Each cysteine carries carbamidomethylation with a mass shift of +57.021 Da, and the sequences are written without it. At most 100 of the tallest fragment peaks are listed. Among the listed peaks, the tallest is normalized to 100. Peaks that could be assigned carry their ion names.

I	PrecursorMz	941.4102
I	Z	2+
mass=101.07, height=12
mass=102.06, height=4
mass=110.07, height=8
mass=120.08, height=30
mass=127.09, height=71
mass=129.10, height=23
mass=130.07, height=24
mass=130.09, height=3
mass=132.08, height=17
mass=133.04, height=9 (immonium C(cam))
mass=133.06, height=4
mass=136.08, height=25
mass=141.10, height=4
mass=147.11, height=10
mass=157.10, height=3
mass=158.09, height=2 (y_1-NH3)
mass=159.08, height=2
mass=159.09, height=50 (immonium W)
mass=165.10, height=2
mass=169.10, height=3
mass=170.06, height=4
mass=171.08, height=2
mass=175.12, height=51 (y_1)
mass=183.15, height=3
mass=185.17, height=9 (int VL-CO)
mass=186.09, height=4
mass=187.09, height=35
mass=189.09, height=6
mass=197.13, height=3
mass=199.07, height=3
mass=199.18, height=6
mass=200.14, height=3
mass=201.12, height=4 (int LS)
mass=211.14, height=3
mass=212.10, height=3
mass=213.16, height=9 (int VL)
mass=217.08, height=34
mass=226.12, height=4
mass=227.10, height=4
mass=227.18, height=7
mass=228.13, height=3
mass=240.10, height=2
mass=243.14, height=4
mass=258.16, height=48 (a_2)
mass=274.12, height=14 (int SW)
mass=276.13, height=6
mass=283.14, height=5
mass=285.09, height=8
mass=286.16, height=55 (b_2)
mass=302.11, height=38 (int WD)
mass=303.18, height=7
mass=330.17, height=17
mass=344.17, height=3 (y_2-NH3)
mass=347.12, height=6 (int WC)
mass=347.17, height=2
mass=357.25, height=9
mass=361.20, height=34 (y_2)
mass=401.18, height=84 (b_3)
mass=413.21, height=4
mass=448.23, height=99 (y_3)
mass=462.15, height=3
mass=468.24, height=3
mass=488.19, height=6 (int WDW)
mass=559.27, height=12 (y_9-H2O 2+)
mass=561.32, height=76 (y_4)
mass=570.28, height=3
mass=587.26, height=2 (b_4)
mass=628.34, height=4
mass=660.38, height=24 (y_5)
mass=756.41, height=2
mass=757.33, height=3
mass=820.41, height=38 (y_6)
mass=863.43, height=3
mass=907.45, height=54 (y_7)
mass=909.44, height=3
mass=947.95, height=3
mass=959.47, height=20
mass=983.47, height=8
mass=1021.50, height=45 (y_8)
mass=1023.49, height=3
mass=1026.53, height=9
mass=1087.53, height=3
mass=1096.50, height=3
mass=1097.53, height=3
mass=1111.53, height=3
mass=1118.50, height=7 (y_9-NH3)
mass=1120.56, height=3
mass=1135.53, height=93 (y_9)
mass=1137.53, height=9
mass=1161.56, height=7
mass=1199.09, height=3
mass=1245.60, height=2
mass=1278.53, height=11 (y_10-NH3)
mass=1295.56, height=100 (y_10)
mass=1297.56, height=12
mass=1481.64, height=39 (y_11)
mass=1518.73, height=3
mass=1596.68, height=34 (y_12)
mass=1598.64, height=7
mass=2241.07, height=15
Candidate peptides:
  VWDWCNNSCVLSWR (99%)
Modified residues: only the fixed ones; Molecular formula: C83H116N24O23S2; Calculated mass: 1880.8087 Da; Precursor mass error: -1.5 ppm

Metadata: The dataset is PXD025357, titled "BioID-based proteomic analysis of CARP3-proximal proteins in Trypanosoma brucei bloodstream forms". This one is from Trypanosoma brucei. Recorded for this sample: material: cells; time: bloodstream form. Proteins were digested with trypsin. Measurements were performed with Q Exactive as the instrument. Processing: isotope clusters collapsed and converted to charge 1; other peaks left as measured.